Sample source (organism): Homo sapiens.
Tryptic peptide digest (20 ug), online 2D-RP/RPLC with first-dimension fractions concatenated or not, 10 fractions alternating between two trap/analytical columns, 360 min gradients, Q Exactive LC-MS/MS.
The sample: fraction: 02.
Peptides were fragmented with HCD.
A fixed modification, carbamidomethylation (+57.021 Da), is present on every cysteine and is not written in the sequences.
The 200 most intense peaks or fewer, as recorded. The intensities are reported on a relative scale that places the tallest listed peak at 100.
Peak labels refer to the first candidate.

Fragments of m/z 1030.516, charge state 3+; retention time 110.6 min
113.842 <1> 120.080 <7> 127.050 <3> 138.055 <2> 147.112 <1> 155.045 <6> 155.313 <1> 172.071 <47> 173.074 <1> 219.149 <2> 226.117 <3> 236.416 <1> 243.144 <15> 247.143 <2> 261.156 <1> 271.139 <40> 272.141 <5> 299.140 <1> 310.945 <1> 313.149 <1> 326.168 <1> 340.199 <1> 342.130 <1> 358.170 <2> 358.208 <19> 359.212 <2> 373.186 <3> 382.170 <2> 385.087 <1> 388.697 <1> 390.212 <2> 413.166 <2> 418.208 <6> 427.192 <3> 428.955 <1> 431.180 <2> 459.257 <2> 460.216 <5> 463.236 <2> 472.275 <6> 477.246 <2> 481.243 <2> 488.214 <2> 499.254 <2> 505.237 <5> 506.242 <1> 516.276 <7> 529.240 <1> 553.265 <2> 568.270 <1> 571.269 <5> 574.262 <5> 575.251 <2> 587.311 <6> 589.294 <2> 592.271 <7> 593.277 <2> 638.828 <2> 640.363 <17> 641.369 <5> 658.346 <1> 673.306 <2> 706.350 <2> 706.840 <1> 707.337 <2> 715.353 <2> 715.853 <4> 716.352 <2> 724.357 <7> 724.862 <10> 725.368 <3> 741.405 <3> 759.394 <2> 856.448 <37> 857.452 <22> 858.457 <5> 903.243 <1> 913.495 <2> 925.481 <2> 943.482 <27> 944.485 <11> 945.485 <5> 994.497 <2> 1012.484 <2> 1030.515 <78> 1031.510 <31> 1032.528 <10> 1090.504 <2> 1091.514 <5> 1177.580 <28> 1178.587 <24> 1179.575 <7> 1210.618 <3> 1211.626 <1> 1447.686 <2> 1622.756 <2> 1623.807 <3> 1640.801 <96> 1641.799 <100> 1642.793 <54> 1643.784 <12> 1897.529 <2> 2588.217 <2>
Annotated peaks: 147.112 [y1], 261.156 [y2], 358.208 [y3], 459.257 [y4], 516.276 [y5], 587.311 [y6], 658.346 [y7], 759.394 [y8], 856.448 [y9], 943.482 [y10], 1177.580 [y12], 589.294 [y12 2+], 638.828 [y13 2+], 724.357 [y15 2+], 243.144 [y2-H2O], 340.199 [y3-H2O], 499.254 [y5-NH3], 925.481 [y10-H2O], 463.236 [y10-H2O 2+], 715.353 [y15-H2O 2+], 715.853 [y15-NH3 2+], 706.350 [b7-H2O], 707.337 [b7-NH3], 1030.515 [parent 3+], 271.139 [internal GNV], 313.149 [internal TPN], 418.208 [internal GNVF], 120.080 [imm(F)], 272.141 [internal GNV isotope], 359.212 [y3 isotope], 716.352 [y15-NH3 2+ isotope], 724.862 [y15 2+ isotope], 725.368 [y15 2+ 2nd isotope], 857.452 [y9 isotope], 858.457 [y9 2nd isotope], 944.485 [y10 isotope], 945.485 [y10 2nd isotope], 1178.587 [y12 isotope]
Assignment: PAEGVRNIKSM[+15.9949]WEKGNVFSSPTAAGTPNK (strong)
Elemental formula: C134H213N39O43S
Share of listed intensity explained: 44%
Bond coverage: 13 of 28
Taxon: Homo sapiens
Order taken from the database: P1-K14, G15-N16, F18-S19